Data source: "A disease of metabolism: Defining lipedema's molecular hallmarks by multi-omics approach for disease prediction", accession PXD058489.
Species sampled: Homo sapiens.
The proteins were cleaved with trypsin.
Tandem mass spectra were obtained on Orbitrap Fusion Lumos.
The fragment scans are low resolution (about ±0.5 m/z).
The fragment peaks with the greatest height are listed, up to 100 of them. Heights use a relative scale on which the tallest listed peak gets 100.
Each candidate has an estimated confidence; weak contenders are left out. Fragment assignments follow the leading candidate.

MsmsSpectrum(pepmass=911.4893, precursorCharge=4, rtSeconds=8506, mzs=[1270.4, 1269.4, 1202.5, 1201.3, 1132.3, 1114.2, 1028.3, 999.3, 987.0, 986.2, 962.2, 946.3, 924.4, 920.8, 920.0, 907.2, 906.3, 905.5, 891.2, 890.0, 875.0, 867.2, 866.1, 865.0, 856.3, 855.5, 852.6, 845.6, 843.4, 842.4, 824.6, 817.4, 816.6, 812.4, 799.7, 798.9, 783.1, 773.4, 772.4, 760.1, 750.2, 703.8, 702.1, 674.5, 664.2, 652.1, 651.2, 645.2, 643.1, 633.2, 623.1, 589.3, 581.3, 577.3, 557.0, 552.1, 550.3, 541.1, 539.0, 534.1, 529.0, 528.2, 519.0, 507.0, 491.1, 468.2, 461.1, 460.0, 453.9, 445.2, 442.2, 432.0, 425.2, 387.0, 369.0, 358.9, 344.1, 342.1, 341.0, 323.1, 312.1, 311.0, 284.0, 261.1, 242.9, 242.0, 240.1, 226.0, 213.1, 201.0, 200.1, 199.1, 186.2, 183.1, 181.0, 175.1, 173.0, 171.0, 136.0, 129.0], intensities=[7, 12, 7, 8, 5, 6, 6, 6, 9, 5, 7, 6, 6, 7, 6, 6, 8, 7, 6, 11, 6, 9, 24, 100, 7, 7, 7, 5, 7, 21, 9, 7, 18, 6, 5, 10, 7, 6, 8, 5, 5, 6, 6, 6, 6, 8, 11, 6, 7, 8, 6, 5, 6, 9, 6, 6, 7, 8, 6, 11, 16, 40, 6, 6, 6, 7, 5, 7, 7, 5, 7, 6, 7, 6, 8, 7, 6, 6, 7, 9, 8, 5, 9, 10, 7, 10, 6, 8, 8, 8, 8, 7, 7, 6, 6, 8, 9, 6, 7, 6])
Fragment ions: 865.0 -> y16(2+) | 528.2 -> y5 | 816.6 -> y15(2+) | 529.0 -> y5 isotope | 1269.4 -> y12 | 651.2 -> b6 | 323.1 -> b4-H2O | 175.1 -> y1 | 772.4 -> y7 | 226.0 -> b3-H2O | 633.2 -> b6-H2O | 1270.4 -> y12 isotope | 136.0 -> imm Y | 643.1 -> y6 | 341.0 -> b4 | 1028.3 -> y9
Peptide call: VSGPYFPTLLGLSLQVLEPPQHGALQKEDGPQAR
Certainty: good, 90%
Modified residues: none | Calculated monoisotopic mass: 3641.9206 Da | Explained intensity: 31% | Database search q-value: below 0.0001 | Protein match: Chondroitin sulfate proteoglycan 4 (CSPG4, Q6UVK1) | Position in protein: 1382-1415 | Protein's organism: Homo sapiens | Observed mass: 3641.928 Da | Residues whose order the peaks leave open: V1-P4, Y5-F6, P7-E18, P20-H22, G23-L25, Q26-K27, G30-A33